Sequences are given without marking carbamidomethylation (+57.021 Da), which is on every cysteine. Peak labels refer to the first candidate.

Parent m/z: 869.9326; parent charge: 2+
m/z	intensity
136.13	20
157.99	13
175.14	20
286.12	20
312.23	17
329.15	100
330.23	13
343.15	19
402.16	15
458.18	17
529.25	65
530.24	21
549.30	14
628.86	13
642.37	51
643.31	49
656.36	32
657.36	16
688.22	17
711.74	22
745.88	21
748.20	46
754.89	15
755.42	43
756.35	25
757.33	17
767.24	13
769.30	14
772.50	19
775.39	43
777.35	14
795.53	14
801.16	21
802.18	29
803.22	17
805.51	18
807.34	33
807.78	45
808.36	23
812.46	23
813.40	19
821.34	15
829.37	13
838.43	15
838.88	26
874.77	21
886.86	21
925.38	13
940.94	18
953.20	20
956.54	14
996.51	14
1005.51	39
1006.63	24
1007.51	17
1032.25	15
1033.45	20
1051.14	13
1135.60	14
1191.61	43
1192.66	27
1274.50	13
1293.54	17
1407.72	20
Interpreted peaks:
- y1, 175.14
- y3, 329.15
- y4, 458.18
- y5, 529.25
- y6, 642.37
- y7, 755.42
- y9, 1005.51
- y11, 1191.61
- y14 2+, 777.35
- b10 2+, 549.30
- y3-NH3, 312.23
- a2 or y1-NH3, 157.99
- y7 isotope, 756.35
- y9 isotope, 1006.63
- y11 isotope, 1192.66
Likeliest peptide: NAM[Oxidation]NTGEHLLIAEPGR - 99%
Precursor mass error: +2.2 ppm
Cleavages seen: 9 of 15
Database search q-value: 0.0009
Measured neutral mass: 1737.851 Da
Stretches of unproven order: N1-A2, M3-T5, G6-E7, H8-L9, P14-G15

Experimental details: Sample species: Trichodesmium erythraeum IMS101. Sample details: strain: IMS101. Peptides were produced with trypsin as the protease. Spectra were acquired on Orbitrap Fusion. Fragments were measured at unit resolution, so match them within 0.5 m/z.